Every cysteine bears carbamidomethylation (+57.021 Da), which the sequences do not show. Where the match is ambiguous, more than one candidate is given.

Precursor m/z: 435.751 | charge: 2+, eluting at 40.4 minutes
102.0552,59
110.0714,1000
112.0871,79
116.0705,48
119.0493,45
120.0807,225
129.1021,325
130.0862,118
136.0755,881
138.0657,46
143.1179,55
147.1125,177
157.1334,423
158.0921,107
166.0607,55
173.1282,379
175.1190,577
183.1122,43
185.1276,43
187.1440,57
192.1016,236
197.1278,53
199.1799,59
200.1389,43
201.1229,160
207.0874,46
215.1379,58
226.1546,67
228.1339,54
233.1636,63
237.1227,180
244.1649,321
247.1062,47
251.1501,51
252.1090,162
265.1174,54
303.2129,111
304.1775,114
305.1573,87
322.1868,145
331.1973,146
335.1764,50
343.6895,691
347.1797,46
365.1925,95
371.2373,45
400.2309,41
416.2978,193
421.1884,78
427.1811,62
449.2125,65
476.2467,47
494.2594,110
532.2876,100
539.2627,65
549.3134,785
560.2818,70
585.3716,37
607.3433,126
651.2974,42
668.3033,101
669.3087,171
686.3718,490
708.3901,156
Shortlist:
#1 AIHNIFR 0.98
Theoretical neutral mass: 869.4872 Da | Intensity explained: 50% | Backbone bonds with an ion: 5 of 6 | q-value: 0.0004 | Measured neutral mass: 869.487 Da | Order not shown by the fragments: N4-I5
Annotation: 175.1190 -> y1 | 686.3718 -> y5 | 343.6895 -> y5 2+ | 400.2309 -> y6 2+ | 185.1276 -> b2 | 322.1868 -> b3 | 549.3134 -> b5 | 158.0921 -> y1-NH3 | 305.1573 -> y2-NH3 | 335.1764 -> y5-NH3 2+ | 304.1775 -> b3-H2O | 532.2876 -> b5-NH3 | 157.1334 -> a2 | 200.1389 -> internal NI-CO | 228.1339 -> internal NI | 251.1501 -> internal IH | 252.1090 -> internal HN | 365.1925 -> internal IHN | 110.0714 -> immonium H | 112.0871 -> immonium R-NH3 | 120.0807 -> immonium F
Probably co-isolated: YTIYSPK (2+), giving 147.1125 -> y1 | 244.1649 -> y2 | 265.1174 -> b2 | 331.1973 -> y3 | 494.2594 -> y4 | 607.3433 -> y5 | 708.3901 -> y6

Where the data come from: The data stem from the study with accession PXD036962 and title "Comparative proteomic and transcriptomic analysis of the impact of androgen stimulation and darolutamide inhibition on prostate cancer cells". The biological source of the sample is Homo sapiens. Sample details: strain: VCaP; material: prostate cancer cell line. The enzyme used for digestion was trypsin. The spectra come from Q Exactive Plus, and fragmentation was by HCD.